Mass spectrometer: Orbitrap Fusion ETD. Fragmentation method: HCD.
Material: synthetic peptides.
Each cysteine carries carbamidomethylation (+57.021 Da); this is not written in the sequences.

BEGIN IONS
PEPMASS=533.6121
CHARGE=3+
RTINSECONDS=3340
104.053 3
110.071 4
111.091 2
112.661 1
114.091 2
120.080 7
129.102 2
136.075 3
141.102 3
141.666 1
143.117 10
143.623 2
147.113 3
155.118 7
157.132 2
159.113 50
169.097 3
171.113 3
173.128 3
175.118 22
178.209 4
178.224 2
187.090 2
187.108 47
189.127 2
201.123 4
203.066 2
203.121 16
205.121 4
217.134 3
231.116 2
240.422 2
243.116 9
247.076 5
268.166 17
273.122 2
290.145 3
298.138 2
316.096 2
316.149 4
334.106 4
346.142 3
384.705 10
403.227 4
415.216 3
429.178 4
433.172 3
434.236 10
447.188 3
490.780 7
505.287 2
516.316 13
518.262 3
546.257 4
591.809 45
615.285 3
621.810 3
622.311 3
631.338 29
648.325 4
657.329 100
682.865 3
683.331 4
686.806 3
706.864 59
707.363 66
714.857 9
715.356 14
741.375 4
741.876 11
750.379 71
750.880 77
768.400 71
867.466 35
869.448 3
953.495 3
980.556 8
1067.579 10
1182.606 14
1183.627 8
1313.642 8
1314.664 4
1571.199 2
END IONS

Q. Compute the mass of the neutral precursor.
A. Subtract 1.00728 from the m/z and multiply the result by 3: 1597.814 Da.

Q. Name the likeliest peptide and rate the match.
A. VSVMDSLVHDILDR
Match probability: 99%

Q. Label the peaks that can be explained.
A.
  104.05 M immonium
  110.07 H immonium
  159.11 a2
  169.10 b2-H2O
  173.13 int. SL-CO
  175.12 y1
  187.11 b2
  201.12 int. SL
  203.07 int. DS
  203.12 int. VM-CO
  231.12 int. VM
  247.08 int. MD
  268.17 b3-H2O
  273.12 y2-NH3
  290.15 y2
  298.14 int. DSL-H2O
  316.10 int. MDS-H2O
  316.15 int. DSL
  334.11 int. MDS
  346.14 int. VMD
  384.71 y6++
  403.23 y3
  415.22 int. DSLV
  433.17 int. SVMD
  434.24 y7++
  447.19 int. MDSL
  490.78 y8++
  516.32 y4
  591.81 y10++
  631.34 y5
  648.33 y11-H2O++
  657.33 y11++
  706.86 y12++
  707.36 y12++ M+1
  741.38 y13-H2O++
  741.88 y13-NH3++
  750.38 y13++
  750.88 y13++ M+1
  768.40 y6
  867.47 y7
  980.56 y8
  1067.58 y9
  1182.61 y10
  1183.63 y10 M+1
  1313.64 y11
  1314.66 y11 M+1

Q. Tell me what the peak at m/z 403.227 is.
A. The peak at m/z 403.227 comes from y3, that is, the last 3 residues (LDR), charge 1+.